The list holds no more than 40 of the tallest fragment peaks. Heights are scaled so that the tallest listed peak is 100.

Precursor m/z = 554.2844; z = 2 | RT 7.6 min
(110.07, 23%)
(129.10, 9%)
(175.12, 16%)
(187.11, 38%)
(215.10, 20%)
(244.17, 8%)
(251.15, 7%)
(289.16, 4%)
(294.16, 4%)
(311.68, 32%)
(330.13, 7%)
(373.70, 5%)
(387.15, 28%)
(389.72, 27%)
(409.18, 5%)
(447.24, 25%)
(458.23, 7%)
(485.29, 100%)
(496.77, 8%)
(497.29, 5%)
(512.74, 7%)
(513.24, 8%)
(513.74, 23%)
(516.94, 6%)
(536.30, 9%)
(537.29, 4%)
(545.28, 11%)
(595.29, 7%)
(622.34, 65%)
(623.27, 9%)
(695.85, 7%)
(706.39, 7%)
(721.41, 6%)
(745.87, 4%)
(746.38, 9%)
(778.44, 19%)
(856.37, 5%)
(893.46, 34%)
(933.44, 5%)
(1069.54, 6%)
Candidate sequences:
* DVDGVHPVNR, 0.99
Mods: none | Precursor mass error: +6.7 ppm | Backbone bonds with an ion: 8 of 9 | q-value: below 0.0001 | Organism: Acididesulfobacillus acetoxydans | Precursor neutral mass: 1106.554 Da | Residues whose order the peaks leave open: P7-V8
Matched peaks: y4 485.29 | y5 622.34 | a2 187.11 | y8 893.46 | y5++ 311.68 | b4 387.15 | y7++ 389.72 | y8++ 447.24 | Imm-H 110.07 | b2 215.10 | y7 778.44 | y1 175.12 | p-H2O++ 545.28 | b6 623.27 | y9++ 496.77 | a6 595.29 | b3 330.13 | y6 721.41 | int DGVH 409.18 | b9 933.44 | int GVH 294.16 | y2 289.16

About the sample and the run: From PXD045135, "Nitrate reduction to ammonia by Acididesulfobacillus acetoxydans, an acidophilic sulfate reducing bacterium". Biological source: Acididesulfobacillus acetoxydans. Recorded for this sample: strain: DSM 29876; material: cells; medium: anoxic basal medium with glycerol and yeast extract; time: mid-exponential phase; treatment: sulfate as electron acceptor (20 mM sulfate). The proteins had been digested by trypsin. The instrument was Orbitrap Exploris 480, and the fragmentation method was HCD.